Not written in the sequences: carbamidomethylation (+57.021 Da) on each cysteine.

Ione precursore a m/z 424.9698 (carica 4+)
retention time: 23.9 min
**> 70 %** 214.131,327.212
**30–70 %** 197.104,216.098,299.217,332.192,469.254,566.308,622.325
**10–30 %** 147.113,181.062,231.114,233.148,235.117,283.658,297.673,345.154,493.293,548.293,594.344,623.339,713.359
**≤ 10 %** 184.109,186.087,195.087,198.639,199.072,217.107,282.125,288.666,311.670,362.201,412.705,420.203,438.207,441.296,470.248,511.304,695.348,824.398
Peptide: GRLPSE[Dehydrated]FSQFPHGQK - 0.60 / GRLPS[Dehydrated]EFSQFPHGQK - 0.25
The doubt is over which residue is modified.
Protein match: Semenogelin-1 (SEMG1, P04279); Position in protein: 30-44; Neutral mass: 1695.850 Da
Peak labels, taking the likeliest candidate:
147.113 → y1
181.062 → int. SE[Dehydrated]-H2O
186.087 → int. GQ
195.087 → int. HG
197.104 → b2-NH3
199.072 → int. SE[Dehydrated]
214.131 → b2
216.098 → int. SQ
235.117 → int. PH
283.658 → y5²⁺
299.217 → a3
311.670 → b6²⁺
327.212 → b3
332.192 → y3
412.705 → y7-NH3²⁺
420.203 → b8-NH3²⁺
469.254 → y4
493.293 → b5-H2O
511.304 → b5
566.308 → y5
622.325 → b6
824.398 → y7-NH3

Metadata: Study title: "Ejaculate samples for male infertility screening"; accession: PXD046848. This sample is of Homo sapiens origin. Experimental condition: material: whole ejaculate; clinical group: healthy normozoospermic fertile. Cleavage enzyme: trypsin. The spectra were recorded on Q Exactive HF.